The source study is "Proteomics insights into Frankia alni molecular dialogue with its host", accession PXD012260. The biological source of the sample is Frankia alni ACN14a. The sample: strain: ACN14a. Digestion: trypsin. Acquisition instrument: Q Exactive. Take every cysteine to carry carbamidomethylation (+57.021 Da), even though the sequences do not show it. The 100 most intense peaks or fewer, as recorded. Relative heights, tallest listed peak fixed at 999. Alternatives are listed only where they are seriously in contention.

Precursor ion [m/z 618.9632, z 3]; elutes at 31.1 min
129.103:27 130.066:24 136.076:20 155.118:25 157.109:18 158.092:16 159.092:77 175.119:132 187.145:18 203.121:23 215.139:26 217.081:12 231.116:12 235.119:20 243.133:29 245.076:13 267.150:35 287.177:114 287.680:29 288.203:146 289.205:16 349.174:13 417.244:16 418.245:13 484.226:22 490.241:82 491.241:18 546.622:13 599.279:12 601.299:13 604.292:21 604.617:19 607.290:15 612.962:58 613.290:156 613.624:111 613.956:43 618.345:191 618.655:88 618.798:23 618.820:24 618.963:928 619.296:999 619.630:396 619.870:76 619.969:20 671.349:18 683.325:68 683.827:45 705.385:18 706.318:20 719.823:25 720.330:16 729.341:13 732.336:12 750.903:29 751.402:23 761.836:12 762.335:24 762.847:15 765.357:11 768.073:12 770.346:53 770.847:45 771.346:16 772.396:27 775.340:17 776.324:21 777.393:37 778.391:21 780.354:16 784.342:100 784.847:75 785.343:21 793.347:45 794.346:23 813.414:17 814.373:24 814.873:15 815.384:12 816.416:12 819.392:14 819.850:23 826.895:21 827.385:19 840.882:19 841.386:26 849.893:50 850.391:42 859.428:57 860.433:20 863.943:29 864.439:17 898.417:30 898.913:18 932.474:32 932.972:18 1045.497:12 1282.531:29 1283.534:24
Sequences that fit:
- RAFDESSWSTDRELR [near certain, 99%]
PTMs: none
Elemental formula: C78H119N25O28
Error: +1.1 ppm
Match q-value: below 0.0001
Protein: Aldehyde dehydrogenase (FRAAL0315, Q0RTV7)
Position in protein: 62-76
Taxon: Frankia alni
Neutral mass: 1853.868 Da
What each peak is:
  175.119 y(1)
  288.203 y(2)
  417.244 y(3)
  287.177 y(4)^2
  683.325 y(11)^2
  814.373 y(13)^2
  849.893 y(14)^2
  490.241 b(4)
  706.318 b(6)
  793.347 b(7)
  1282.531 b(11)
  719.823 b(12)^2
  784.342 b(13)^2
  840.882 b(14)^2
  157.109 y(1)-H2O
  158.092 y(1)-NH3
  671.349 y(5)-NH3
  772.396 y(6)-NH3
  859.428 y(7)-NH3
  1045.497 y(8)-NH3
  841.386 y(14)-NH3^2
  775.340 b(7)-H2O
  776.324 b(7)-NH3
  765.357 a(7)
  612.962 precursor-H2O^3
  613.290 precursor-NH3^3
  618.963 precursor^3
  215.139 internal-EL-CO
  217.081 internal-ES
  243.133 internal-EL
  245.076 internal-DE
  159.092 W immonium
  287.680 y(4)^2 13C
  289.205 y(2) 13C
  491.241 b(4) 13C
  613.624 precursor-NH3^3 13C
  613.956 precursor-NH3^3 13C2
  619.296 precursor^3 13C
  619.630 precursor^3 13C2
  619.969 precursor^3 13C3
  683.827 y(11)^2 13C
  720.330 b(12)^2 13C
  784.847 b(13)^2 13C
  785.343 b(13)^2 13C2
  794.346 b(7) 13C
  814.873 y(13)^2 13C
  850.391 y(14)^2 13C
  860.433 y(7)-NH3 13C
  1283.534 b(11) 13C